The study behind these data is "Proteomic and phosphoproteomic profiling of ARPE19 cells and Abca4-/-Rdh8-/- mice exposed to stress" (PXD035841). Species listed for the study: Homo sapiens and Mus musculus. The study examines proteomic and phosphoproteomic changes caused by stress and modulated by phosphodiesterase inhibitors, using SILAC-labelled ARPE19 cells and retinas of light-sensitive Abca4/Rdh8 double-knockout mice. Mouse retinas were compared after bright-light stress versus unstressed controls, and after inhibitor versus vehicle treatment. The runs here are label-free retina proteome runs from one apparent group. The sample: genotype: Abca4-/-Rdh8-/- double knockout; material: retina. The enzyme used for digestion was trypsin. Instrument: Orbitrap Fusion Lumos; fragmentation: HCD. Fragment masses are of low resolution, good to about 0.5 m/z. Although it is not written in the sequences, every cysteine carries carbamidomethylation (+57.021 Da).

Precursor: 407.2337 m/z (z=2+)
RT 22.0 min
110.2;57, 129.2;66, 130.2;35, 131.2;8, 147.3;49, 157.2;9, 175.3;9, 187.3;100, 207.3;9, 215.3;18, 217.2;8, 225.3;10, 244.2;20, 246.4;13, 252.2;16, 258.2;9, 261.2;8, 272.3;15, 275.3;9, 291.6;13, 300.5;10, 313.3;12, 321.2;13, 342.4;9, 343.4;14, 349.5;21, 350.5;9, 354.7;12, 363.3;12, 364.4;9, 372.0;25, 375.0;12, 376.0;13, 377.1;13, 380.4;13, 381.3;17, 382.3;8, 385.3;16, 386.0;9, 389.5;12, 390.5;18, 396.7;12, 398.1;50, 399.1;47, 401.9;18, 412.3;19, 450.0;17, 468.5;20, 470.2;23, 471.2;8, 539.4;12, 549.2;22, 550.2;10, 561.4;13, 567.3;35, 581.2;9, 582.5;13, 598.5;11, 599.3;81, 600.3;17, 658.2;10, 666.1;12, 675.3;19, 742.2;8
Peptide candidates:
  TLQQPAR	70%
  SSQVHKK	5%
Measured neutral mass: 812.453 Da
Labelled peaks for the first candidate: {"175.3": "y1", "246.4": "y2", "599.3": "y5", "215.3": "b2", "157.2": "y1-H2O", "187.3": "a2", "343.4": "y3 or b3", "398.1": "p-H2O^2", "600.3": "y5+i"}